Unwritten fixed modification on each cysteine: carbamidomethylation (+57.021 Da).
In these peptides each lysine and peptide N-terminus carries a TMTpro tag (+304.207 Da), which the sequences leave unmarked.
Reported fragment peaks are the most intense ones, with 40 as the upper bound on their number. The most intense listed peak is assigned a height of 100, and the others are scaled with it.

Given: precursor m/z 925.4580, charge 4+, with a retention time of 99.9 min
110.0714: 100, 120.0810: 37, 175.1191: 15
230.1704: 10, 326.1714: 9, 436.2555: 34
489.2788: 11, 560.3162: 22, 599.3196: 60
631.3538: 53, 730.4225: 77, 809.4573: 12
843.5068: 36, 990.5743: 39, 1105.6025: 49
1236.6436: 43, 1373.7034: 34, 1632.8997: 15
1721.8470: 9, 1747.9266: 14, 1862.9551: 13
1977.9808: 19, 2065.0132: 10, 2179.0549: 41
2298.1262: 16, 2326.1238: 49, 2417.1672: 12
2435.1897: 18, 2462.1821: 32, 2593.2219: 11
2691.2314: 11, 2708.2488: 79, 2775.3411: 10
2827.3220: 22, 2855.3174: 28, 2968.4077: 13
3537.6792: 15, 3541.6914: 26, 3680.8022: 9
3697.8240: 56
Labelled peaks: 110.07 -> imm. H | 120.08 -> imm. F | 175.12 -> y1 | 326.17 -> PID internal | 436.26 -> b1 | 489.28 -> y4 | 560.32 -> y5 | 599.32 -> b2 | 631.35 -> y6 | 730.42 -> y7 | 809.46 -> b4 | 843.51 -> y8 | 990.57 -> y9 | 1105.60 -> y10 | 1236.64 -> y11 | 1373.70 -> y12 | 1632.90 -> b8 | 1721.85 -> y15 | 1747.93 -> b9 | 1862.96 -> b10 | 1977.98 -> b11 | 2065.01 -> b12 | 2179.05 -> b13 | 2298.13 -> a14 | 2326.12 -> b14 | 2691.23 -> b17-18 | 2775.34 -> y21
Best candidate: MYPIDFEKDDDSNFHMDFIVAASNLR
ID confidence: 99%
Chemical formula: C153[13C]14H250N36[15N]4O50S2; Calculated mass: 3697.8042 Da; Error: -0.4 ppm; Matched intensity: 72%; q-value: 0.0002; Protein's organism: Rattus norvegicus; Measured neutral mass: 3697.803 Da; Stretches of unproven order: P3-I4, F6-K8, S23-L25

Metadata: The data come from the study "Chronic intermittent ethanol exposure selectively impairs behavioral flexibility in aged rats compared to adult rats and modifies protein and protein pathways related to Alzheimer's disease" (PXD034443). Sample species: Rattus norvegicus. The sample: material: hippocampus; time: young adult (8 weeks old at start); tmt mix: ethanol gavage and water gavage rats; fraction: 5. The proteins had been digested by trypsin. Note that the instrument was Q Exactive HF.